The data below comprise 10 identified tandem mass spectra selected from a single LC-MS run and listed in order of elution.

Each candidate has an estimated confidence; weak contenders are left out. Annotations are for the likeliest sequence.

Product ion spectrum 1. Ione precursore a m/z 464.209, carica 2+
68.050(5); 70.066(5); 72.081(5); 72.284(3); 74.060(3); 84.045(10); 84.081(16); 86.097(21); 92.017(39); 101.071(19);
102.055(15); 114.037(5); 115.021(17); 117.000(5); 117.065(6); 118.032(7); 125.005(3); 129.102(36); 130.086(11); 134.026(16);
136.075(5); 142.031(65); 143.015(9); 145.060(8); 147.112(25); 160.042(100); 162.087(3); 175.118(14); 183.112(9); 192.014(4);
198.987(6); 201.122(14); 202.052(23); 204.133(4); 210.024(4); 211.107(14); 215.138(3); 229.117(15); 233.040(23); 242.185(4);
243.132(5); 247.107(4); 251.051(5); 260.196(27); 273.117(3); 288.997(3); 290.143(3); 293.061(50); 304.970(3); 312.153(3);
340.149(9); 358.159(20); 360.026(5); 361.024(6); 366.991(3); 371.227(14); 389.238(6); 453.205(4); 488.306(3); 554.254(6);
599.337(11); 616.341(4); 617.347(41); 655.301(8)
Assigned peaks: 175.118 (y1+ +R), 290.143 (y2+ +D), 453.205 (y3+ +Y), 554.254 (y4+ +T), 655.301 (y5+ +T), 145.060 (b2+ +SG), 273.117 (b3+ +Q), 117.065 (a2+), 74.060 (T immonium), 84.045 (Q-NH3 immonium), 101.071 (Q immonium), 136.075 (Y immonium)
Peptide: SGQTTYDR
Certainty: 90%
Bonds covered: 6 of 7; Source protein: Alpha-1,4-glucan:maltose-1-phosphate maltosyltransferase (glgE, A0A0K2GI06); Residues the ladder does not order: S1-G2

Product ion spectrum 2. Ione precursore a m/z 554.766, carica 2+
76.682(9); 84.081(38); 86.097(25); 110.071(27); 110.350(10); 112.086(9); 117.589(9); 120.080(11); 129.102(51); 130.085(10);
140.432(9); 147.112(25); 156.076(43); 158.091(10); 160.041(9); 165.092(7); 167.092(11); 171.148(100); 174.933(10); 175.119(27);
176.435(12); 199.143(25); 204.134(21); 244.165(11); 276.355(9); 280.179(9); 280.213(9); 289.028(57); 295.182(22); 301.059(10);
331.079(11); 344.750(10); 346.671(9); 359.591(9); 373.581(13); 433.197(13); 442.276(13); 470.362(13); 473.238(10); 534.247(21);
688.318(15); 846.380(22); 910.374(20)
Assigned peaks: 147.112 (y1+ +K), 204.134 (y2+ +G), 433.197 (y5+ +GGD), 534.247 (y6+ +T), 910.374 (y10+), 199.143 (b2+ +VV), 129.102 (y1-H2O+), 130.085 (y1-NH3+), 688.318 (y8-CH4SO+), 171.148 (a2+), 84.081 (K-NH3 immonium)
Peptide: VVGTAM[Oxidation]TGGDGK
Certainty: 90%
Bonds covered: 5 of 11; Source protein: Uncharacterized protein (NITMOv2_1458, A0A0K2GAB3); Residues the ladder does not order: G3-M6, G8-D10

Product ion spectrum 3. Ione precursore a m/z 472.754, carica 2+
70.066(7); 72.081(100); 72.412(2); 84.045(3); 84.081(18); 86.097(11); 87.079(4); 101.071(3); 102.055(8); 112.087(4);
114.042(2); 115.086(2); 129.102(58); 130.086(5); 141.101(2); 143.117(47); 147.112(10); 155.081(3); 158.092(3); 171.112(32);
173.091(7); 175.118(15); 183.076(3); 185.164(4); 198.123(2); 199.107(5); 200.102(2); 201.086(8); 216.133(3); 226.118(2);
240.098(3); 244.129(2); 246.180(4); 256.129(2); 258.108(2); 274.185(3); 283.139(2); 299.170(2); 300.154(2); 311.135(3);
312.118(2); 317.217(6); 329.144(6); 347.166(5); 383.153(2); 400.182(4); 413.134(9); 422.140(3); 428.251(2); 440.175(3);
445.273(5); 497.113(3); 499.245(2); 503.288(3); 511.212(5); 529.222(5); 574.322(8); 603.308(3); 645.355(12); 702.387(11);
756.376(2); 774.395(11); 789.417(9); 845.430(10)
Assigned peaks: 147.112 (y1+ +K), 246.180 (y2+ +V), 317.217 (y3+ +A), 445.273 (y4+ +Q), 574.322 (y5+ +E), 645.355 (y6+ +A), 774.395 (y7+ +E), 845.430 (y8+ +A), 171.112 (b2+ +VA), 300.154 (b3+ +E), 129.102 (y1-H2O+), 130.086 (y1-NH3+), 428.251 (y4-NH3+), 143.117 (a2+), 173.091 (internal-AE-CO), 183.076 (internal-AE-H2O), 200.102 (internal-QA), 201.086 (internal-AE), 240.098 (internal-EQ-H2O), 258.108 (internal-EQ), 299.170 (internal-QAV), 311.135 (internal-AEQ-H2O), 329.144 (internal-AEQ), 400.182 (internal-AEQA), 72.081 (V immonium), 84.045 (E-H2O immonium), 84.081 (K-NH3 immonium), 101.071 (Q immonium), 102.055 (E immonium)
Peptide: VAEAEQAVK
Certainty: 99%
Bonds covered: 8 of 8; Source protein: Uncharacterized protein (NITMOv2_3773, A0A0K2GH35); Residues the ladder does not order: none

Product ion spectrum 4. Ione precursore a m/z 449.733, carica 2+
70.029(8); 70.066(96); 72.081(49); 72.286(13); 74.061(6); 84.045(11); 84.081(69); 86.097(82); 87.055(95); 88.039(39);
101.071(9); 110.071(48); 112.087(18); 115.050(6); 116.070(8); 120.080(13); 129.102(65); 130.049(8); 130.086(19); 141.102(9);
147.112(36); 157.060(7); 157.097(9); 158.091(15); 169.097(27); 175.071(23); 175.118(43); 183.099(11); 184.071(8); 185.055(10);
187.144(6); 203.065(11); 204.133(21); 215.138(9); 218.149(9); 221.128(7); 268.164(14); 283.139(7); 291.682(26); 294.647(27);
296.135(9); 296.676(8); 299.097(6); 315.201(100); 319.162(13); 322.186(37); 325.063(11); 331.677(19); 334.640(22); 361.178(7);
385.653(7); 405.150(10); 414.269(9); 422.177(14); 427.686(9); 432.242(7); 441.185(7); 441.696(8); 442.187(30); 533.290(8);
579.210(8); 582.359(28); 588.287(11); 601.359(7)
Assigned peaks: 147.112 (y1+ +K), 218.149 (y2+ +A), 315.201 (y3+ +P), 414.269 (y4+ +V), 582.359 (y6+ +PA), 291.682 (y6++), 203.065 (b2+ +DS), 129.102 (y1-H2O+), 130.086 (y1-NH3+), 185.055 (b2-H2O+), 299.097 (b3-H2O+), 88.039 (a1+), 175.071 (a2+), 268.164 (internal-PAV), 283.139 (internal-NPA), 70.066 (P immonium), 72.081 (V immonium), 84.081 (K-NH3 immonium), 87.055 (N immonium)
Peptide: DSNPAVPAK
Certainty: 99%
Bonds covered: 6 of 8; Source protein: Uncharacterized protein (NITMOv2_3383, A0A0K2GFN5); Residues the ladder does not order: D1-S2, P4-A5

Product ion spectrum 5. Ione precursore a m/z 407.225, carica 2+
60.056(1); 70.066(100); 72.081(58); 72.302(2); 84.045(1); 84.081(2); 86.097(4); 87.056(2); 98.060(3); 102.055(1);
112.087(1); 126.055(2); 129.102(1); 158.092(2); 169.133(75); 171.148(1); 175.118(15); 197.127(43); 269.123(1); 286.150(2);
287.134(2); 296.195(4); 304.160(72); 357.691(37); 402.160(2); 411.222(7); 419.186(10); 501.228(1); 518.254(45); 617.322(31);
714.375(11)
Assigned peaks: 175.118 (y1+ +R), 304.160 (y2+ +E), 419.186 (y3+ +D), 518.254 (y4+ +V), 617.322 (y5+ +V), 714.375 (y6+ +P), 357.691 (y6++), 197.127 (b2+ +VP), 296.195 (b3+ +V), 158.092 (y1-NH3+), 286.150 (y2-H2O+), 287.134 (y2-NH3+), 402.160 (y3-NH3+), 501.228 (y4-NH3+), 169.133 (a2+), 411.222 (internal-PVVD), 70.066 (P immonium), 72.081 (V immonium), 84.045 (E-H2O immonium), 102.055 (E immonium), 112.087 (R-NH3 immonium)
Peptide: VPVVDER
Certainty: 99%
Bonds covered: 6 of 6; Source protein: CBS domain-containing protein (NITMOv2_3859, A0A0K2GH30); Residues the ladder does not order: none

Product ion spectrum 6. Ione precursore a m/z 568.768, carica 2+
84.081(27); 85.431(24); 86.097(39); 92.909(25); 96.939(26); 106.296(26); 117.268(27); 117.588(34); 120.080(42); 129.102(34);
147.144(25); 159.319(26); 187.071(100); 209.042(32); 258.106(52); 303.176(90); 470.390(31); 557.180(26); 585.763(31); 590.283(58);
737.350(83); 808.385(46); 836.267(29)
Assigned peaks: 303.176 (y2+ +QR), 590.283 (y5+ +ATD), 737.350 (y6+ +F), 808.385 (y7+ +A), 187.071 (b2+ +GE), 258.106 (b3+ +A), 120.080 (F immonium)
Peptide: GEAAAFATDQR
Certainty: 99%
Bonds covered: 6 of 10; Source protein: Peptidase U62 (pmbA, A0A0K2GA68); Residues the ladder does not order: G1-E2, A7-D9, Q10-R11

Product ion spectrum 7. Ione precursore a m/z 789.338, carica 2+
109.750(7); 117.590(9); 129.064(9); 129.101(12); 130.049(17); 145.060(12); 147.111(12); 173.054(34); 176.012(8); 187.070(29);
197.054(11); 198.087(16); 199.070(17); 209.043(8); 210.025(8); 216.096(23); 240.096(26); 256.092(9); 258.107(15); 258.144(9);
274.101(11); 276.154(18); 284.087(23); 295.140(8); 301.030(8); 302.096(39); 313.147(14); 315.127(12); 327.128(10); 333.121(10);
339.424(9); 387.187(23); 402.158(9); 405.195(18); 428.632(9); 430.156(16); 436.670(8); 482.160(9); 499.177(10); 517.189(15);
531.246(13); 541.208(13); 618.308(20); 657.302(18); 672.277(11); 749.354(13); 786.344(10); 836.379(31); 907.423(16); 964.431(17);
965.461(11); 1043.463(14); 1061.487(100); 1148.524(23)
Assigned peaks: 147.111 (y1+ +K), 276.154 (y2+ +E), 405.195 (y3+ +E), 618.308 (y5+ +NV), 749.354 (y6+ +M), 836.379 (y7+ +S), 907.423 (y8+ +A), 964.431 (y9+ +G), 1061.487 (y10+ +P), 531.246 (y10++), 1148.524 (y11+ +S), 173.054 (b2+ +DG), 302.096 (b3+ +E), 430.156 (b4+ +Q), 517.189 (b5+ +S), 129.101 (y1-H2O+), 258.144 (y2-H2O+), 387.187 (y3-H2O+), 1043.463 (y10-H2O+), 284.087 (b3-H2O+), 499.177 (b5-H2O+), 145.060 (a2+), 274.101 (a3+), 402.158 (a4+), 129.064 (internal-GA), 187.070 (internal-GE), 198.087 (internal-QS-H2O), 216.096 (internal-QS), 240.096 (internal-EQ-H2O), 258.107 (internal-EQ), 295.140 (internal-QSP-H2O), 313.147 (internal-QSP), 315.127 (internal-GEQ), 333.121 (internal-SMN)
Peptide: DGEQSPGASMNVEEK
Certainty: 99%
Bonds covered: 12 of 14; Source protein: 2-isopropylmalate synthase (leuA, A0A0K2G8K3); Residues the ladder does not order: D1-G2, N11-V12

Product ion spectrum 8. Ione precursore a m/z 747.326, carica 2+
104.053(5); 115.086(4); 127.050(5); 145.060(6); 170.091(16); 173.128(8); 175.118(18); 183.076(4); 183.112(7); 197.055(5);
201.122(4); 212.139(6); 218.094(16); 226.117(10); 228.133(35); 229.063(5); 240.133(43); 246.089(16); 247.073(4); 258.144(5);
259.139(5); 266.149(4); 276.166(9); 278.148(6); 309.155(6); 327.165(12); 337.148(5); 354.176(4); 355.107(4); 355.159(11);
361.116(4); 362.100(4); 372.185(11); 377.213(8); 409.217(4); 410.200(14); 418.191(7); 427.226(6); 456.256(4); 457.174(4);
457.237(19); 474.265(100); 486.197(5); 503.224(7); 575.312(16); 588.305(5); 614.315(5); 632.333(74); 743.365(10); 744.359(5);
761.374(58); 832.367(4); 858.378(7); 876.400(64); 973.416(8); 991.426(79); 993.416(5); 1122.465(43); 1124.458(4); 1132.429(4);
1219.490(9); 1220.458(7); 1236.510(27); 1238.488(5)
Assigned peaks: 175.118 (y1+ +R), 276.166 (y2+ +T), 377.213 (y3+ +T), 474.265 (y4+ +P), 575.312 (y5+ +T), 632.333 (y6+ +G), 761.374 (y7+ +E), 876.400 (y8+ +D), 991.426 (y9+ +D), 1122.465 (y10+ +M), 1236.510 (y11+ +N), 145.060 (b2+ +GS), 258.144 (b3+ +L), 372.185 (b4+ +N), 503.224 (b5+ +M), 259.139 (y2-NH3+), 456.256 (y4-H2O+), 457.237 (y4-NH3+), 743.365 (y7-H2O+), 973.416 (y9-H2O+), 1219.490 (y11-NH3+), 127.050 (b2-H2O+), 240.133 (b3-H2O+), 354.176 (b4-H2O+), 355.159 (b4-NH3+), 486.197 (b5-NH3+), 173.128 (internal-SL-CO), 183.112 (internal-SL-H2O), 201.122 (internal-SL), 218.094 (internal-NM-CO), 228.133 (internal-LN), 246.089 (internal-NM), 247.073 (internal-MD), 361.116 (internal-NMD), 362.100 (internal-MDD), 104.053 (M immonium)
Peptide: GSLNMDDEGTPTTR
Certainty: 99%
Bonds covered: 12 of 13; Source protein: Putative peptidase (tldD, A0A0K2GAC9); Residues the ladder does not order: G1-S2

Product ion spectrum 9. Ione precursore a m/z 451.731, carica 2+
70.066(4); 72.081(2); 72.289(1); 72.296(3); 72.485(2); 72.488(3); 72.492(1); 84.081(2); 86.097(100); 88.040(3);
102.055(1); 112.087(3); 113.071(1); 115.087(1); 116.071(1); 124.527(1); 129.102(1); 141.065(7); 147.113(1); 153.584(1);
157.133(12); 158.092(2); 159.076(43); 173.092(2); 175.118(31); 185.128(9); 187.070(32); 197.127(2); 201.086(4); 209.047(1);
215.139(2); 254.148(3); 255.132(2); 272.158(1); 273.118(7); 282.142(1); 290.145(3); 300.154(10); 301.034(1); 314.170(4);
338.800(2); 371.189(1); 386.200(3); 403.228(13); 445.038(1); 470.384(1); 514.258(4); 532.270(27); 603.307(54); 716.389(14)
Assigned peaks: 175.118 (y1+ +R), 290.145 (y2+ +D), 403.228 (y3+ +I), 532.270 (y4+ +E), 603.307 (y5+ +A), 716.389 (y6+ +L), 187.070 (b2+ +DA), 300.154 (b3+ +L), 371.189 (b4+ +A), 158.092 (y1-NH3+), 273.118 (y2-NH3+), 386.200 (y3-NH3+), 514.258 (y4-H2O+), 282.142 (b3-H2O+), 88.040 (a1+), 159.076 (a2+), 272.158 (a3+), 157.133 (internal-AL-CO), 173.092 (internal-AE-CO), 185.128 (internal-AL), 201.086 (internal-AE), 314.170 (internal-LAE), 86.097 (L/I immonium), 102.055 (E immonium), 112.087 (R-NH3 immonium)
Peptide: DALAEIDR
Certainty: 99%
Bonds covered: 6 of 7; Source protein: Isoleucine--tRNA ligase (ileS, A0A0K2G8W7); Residues the ladder does not order: D1-A2

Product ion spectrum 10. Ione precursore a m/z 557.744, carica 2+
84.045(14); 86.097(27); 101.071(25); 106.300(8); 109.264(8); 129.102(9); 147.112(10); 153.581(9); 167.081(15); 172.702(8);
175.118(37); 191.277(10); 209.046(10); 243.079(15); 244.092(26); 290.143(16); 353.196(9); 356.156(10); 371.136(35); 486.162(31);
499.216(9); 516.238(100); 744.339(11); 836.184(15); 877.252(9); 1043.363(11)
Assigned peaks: 175.118 (y1+ +R), 290.143 (y2+ +D), 516.238 (y4+ +PE), 744.339 (y6+ +DI), 243.079 (b2+ +[Gln->pyro-Glu]-QM), 371.136 (b3+ +Q), 486.162 (b4+ +D), 499.216 (y4-NH3+), 84.045 (a1+), 244.092 (internal-QD), 86.097 (L/I immonium), 101.071 (Q immonium)
Peptide: [Gln->pyro-Glu]-QMQDIPEDR
Certainty: 99%
Bonds covered: 6 of 8; Source protein: Hemerythrin-like domain-containing protein (NITMOv2_3944, A0A0K2GHI6); Residues the ladder does not order: Q1-M2, P6-E7

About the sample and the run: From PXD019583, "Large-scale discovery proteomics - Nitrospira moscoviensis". Taxonomy: Nitrospira moscoviensis. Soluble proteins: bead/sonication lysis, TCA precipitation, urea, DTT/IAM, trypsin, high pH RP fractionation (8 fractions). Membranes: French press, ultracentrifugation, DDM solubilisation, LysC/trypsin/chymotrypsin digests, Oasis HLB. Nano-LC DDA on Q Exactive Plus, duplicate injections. Sample details: run type: fraction series; strain: M-1; genome: NZ_CP011801.1; material: cells; medium: NOB mineral salts medium with nitrite; setting: membrane bioreactor, steady state; extract: soluble protein fraction, high pH reversed-phase fractionated; fraction: high pH fraction 1. Peptides were generated by digestion with trypsin.